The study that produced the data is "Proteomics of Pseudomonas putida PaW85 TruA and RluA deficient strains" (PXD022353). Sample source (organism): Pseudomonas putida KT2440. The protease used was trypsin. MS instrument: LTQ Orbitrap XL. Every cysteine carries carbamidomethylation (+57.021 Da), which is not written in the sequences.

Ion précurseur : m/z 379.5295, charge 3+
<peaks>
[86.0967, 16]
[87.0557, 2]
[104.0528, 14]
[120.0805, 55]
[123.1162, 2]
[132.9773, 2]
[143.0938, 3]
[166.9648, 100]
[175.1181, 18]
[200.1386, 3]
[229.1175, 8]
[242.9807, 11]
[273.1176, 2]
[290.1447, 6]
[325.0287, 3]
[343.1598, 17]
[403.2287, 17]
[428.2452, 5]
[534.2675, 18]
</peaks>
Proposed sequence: VENIFMIDR (confident, 99%)
Modifications: none; Calculated monoisotopic mass: 1135.5696 Da; Share of listed intensity explained: 57%; Protein: NADP-dependent malic enzyme (maeB, Q88CU5); Residues: 212-220; Species: Pseudomonas putida; Order not fixed by the main ion series: V1-E2, I4-F5
Peak assignments:
175.1181: y1+
290.1447: y2+
403.2287: y3+
534.2675: y4+
229.1175: b2+
343.1598: b3+
273.1176: y2-NH3+
86.0967: imm(L/I)
87.0557: imm(N)
104.0528: imm(M)
120.0805: imm(F)